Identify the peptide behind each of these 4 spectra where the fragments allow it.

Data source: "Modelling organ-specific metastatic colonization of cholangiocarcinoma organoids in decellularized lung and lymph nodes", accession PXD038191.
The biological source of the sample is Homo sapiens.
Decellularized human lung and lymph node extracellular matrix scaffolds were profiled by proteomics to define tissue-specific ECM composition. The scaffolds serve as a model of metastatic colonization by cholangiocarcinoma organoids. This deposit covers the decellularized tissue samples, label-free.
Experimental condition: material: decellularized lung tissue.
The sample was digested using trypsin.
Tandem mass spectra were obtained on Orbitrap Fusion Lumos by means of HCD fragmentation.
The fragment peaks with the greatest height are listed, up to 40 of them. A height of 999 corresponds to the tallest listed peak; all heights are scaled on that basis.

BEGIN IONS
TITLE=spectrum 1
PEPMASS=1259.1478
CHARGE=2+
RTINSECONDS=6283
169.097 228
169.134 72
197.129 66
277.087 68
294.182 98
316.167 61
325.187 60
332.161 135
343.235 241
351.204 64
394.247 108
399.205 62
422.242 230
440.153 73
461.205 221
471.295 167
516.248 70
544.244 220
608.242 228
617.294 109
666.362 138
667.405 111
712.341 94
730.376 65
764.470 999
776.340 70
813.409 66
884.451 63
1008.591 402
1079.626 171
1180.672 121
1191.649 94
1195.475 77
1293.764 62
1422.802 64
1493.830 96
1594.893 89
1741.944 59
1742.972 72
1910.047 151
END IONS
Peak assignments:
ion	m/z
y3 +PVK	343.24
y5 +GA	471.30
y8 +PPV	764.47
y10 +PF	1008.59
y11 +A	1079.63
y12 +T	1180.67
y13 +L	1293.76
y14 +E	1422.80
y15 +A	1493.83
y16 +T	1594.89
y17 +F	1741.94
y19 +PA	1910.05
b2 +PA	169.10
b3 +Y	332.16
b4 +E	461.21
b5 +M(ox)	608.24
b7 +PA	776.34
b5-CH4SO	544.24
internal PV-CO	169.13
internal PV	197.13
internal EM(ox)	277.09
internal PPV	294.18
internal PAF	316.17
internal PVGA	325.19
internal PPVG	351.20
internal PPVGA	422.24
internal YEM(ox)	440.15
internal PAFTAE	617.29
Matches:
1. PAYEM(ox)PAFTAELTAPFPPVGAPVK (confidence 0.99)

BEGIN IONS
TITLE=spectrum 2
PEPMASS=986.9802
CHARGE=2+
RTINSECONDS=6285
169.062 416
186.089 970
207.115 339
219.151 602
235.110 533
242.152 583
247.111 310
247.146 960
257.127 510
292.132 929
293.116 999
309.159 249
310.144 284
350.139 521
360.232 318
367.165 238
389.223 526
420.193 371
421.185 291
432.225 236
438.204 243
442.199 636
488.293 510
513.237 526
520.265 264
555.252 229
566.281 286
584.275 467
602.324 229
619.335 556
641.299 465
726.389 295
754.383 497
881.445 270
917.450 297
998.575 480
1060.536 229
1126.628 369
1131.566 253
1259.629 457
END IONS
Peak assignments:
ion	m/z
y2 +QY	310.14
y3 +G	367.17
y4 +A	438.20
b2 +VF	247.15
b3 +L	360.23
b4 +Q	488.29
b5 +M	619.34
b9	1060.54
b10 +A	1131.57
b12 +AG	1259.63
y2-H2O	292.13
y2-NH3	293.12
y3-NH3	350.14
y4-H2O	420.19
a2	219.15
internal AGL	242.15
internal AGQ	257.13
internal FLQ	389.22
internal PSEQ	442.20
internal PSEQA	513.24
internal FLQM	520.27
internal PSEQAA	584.28
Matches:
1. VFLQMPSEQAAGLYAGQY (confidence 0.99)

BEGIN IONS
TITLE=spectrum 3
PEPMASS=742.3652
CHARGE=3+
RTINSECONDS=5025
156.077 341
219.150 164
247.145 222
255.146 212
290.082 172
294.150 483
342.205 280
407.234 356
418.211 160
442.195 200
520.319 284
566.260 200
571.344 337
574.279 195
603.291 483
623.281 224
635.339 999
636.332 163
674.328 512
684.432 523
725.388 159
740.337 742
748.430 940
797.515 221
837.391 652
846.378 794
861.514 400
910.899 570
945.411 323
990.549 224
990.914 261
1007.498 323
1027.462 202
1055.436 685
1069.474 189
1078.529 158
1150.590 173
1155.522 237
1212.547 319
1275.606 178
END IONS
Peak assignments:
ion	m/z
y1 +H	156.08
y2 +V	255.15
y3 +Y	418.21
y5 +GQ	603.29
y6 +A	674.33
y7 +Y	837.39
y9 +GL	1007.50
y10 +A	1078.53
b2 +VF	247.15
b12	1275.61
a2	219.15
internal PSEQ	442.20
Matches:
1. VFLQM(ox)PSEQAAGLYAGQYVH (confidence 0.75)
2. VFLQMP(ox)SEQAAGLYAGQYVH (confidence 0.25)

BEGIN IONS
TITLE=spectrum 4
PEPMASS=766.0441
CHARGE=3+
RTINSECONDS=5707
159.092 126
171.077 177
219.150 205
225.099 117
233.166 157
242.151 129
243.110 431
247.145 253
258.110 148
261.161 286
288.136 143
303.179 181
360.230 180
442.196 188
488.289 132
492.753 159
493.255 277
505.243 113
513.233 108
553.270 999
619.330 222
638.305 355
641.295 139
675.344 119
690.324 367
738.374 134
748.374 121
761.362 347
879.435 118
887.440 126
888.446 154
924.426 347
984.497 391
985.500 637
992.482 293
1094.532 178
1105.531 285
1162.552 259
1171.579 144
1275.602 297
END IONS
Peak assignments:
ion	m/z
y2 +HS	243.11
y4 +YV	505.24
y6 +GQ	690.32
y7 +A	761.36
y8 +Y	924.43
y10 +GL	1094.53
b2 +VF	247.15
b3 +L	360.23
b4 +Q	488.29
b5 +M	619.33
y2-H2O	225.10
a2	219.15
internal AGL	242.15
internal PSEQ	442.20
internal PSEQA	513.23
Matches:
1. VFLQMPSEQAAGLYAGQYVHS (confidence 0.99)